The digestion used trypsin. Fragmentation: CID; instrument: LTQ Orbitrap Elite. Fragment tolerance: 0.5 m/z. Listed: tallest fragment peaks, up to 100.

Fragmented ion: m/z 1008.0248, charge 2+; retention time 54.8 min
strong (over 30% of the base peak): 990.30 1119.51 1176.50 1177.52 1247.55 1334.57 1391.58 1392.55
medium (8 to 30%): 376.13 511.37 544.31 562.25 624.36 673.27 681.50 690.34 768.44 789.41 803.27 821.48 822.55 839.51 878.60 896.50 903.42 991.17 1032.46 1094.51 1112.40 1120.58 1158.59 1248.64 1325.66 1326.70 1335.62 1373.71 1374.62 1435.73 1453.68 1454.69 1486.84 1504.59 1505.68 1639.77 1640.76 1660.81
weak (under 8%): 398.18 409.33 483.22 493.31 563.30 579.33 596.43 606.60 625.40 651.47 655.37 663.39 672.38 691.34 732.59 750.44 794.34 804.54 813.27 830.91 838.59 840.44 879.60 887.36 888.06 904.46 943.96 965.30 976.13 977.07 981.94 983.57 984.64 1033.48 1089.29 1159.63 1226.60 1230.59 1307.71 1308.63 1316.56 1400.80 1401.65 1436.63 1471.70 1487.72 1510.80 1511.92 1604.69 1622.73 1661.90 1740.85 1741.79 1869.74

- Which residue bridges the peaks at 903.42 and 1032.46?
  The distance between the peaks is 129.04, which fits the residue mass of glutamate (E), 129.04.

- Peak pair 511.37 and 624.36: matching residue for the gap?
  For a gap of 112.99, the match is leucine or isoleucine (L/I), with residue mass 113.08.

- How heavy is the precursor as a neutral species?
  2014.035 Da, from (m/z − 1.00728) × 2.

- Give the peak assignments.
  376.13 = y(3); 562.25 = y(5); 690.34 = y(6); 789.41 = y(7); 903.42 = y(8); 1032.46 = y(9); 1119.51 = y(10); 1176.50 = y(11); 1247.55 = y(12); 1334.57 = y(13); 1391.58 = y(14); 1504.59 = y(15); 1660.81 = y(17); 830.91 = y(17)++; 887.36 = y(18)++; 943.96 = y(19)++; 511.37 = b(6); 624.36 = b(7); 681.50 = b(8); 768.44 = b(9); 839.51 = b(10); 896.50 = b(11); 983.57 = b(12); 1112.40 = b(13); 1226.60 = b(14); 1325.66 = b(15); 1453.68 = b(16); 1510.80 = b(17); 1639.77 = b(18); 1740.85 = b(19); 544.31 = y(5)-H2O; 672.38 = y(6)-H2O; 673.27 = y(6)-NH3; 1158.59 = y(11)-H2O; 1230.59 = y(12)-NH3; 1316.56 = y(13)-H2O; 493.31 = b(6)-H2O; 663.39 = b(8)-H2O; 750.44 = b(9)-H2O; 821.48 = b(10)-H2O; 1094.51 = b(13)-H2O; 1307.71 = b(15)-H2O; 1308.63 = b(15)-NH3; 1435.73 = b(16)-H2O; 1622.73 = b(18)-NH3; 483.22 = a(6); 596.43 = a(7); 878.60 = y(18)-H2O++ or b(11)-H2O; 563.30 = y(5) isotope; 625.40 = b(7) isotope; 691.34 = y(6) isotope; 822.55 = b(10)-H2O isotope; 840.44 = b(10) isotope; 904.46 = y(8) isotope; 1033.48 = y(9) isotope; 1120.58 = y(10) isotope; 1159.63 = y(11)-H2O isotope; 1177.52 = y(11) isotope; 1248.64 = y(12) isotope; 1326.70 = b(15) isotope; 1335.62 = y(13) isotope; 1392.55 = y(14) isotope; 1454.69 = b(16) isotope; 1505.68 = y(15) isotope; 1511.92 = b(17) isotope; 1640.76 = b(18) isotope; 1661.90 = y(17) isotope; 1741.79 = b(19) isotope

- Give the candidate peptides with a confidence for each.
  1) GALIGVLGSAGSENVQGETQK, 99%